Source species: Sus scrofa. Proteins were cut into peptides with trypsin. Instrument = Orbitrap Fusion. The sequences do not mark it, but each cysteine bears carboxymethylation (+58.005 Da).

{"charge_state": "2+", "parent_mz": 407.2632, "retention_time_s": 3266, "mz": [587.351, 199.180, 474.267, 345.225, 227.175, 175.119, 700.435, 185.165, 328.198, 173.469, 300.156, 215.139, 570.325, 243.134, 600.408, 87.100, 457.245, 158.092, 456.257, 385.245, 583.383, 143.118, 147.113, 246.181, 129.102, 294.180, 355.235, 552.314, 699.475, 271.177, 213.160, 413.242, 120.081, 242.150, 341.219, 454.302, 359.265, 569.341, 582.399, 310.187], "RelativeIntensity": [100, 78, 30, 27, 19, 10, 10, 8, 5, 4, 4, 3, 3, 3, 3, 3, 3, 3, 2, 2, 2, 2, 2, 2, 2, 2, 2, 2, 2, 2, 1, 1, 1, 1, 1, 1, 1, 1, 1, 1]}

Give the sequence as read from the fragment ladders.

With a charge of 2+, the precursor at m/z 407.2632 amounts to 812.512 Da as a neutral molecule.

With water plus a proton (19.018) as the starting point, the y ladder from the C-terminus reads:
y1 175.119: +156.101 = R
y3 345.225: +170.106 = maybe A + V, or G + L/I; order not shown
y4 474.267: +129.042 = E
y5 587.351: +113.084 = L/I
y6 700.435: +113.084 = L/I
Interval from the last y ion to the full peptide (MH+): 113.08 = L/I

These singly charged ions give only part of the sequence: LLLE[gap 170.106]R. L = Leu or Ile.

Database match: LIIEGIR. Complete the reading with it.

Gap 170.106 -> GI (170.106)
The whole peptide comes to 812.512 Da, against 812.512 measured.

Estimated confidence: 0.98
Matched peaks:
158.092 y1-NH3
175.119 y1
199.180 a2
215.139 internal-IE-CO
227.175 b2
243.134 internal-IE
271.177 y2-NH3
294.180 y5²⁺
300.156 internal-IEG
328.198 y3-NH3
345.225 y3
413.242 internal-IIEG
456.257 y4-H2O
457.245 y4-NH3
474.267 y4
569.341 y5-H2O
570.325 y5-NH3
587.351 y5
700.435 y6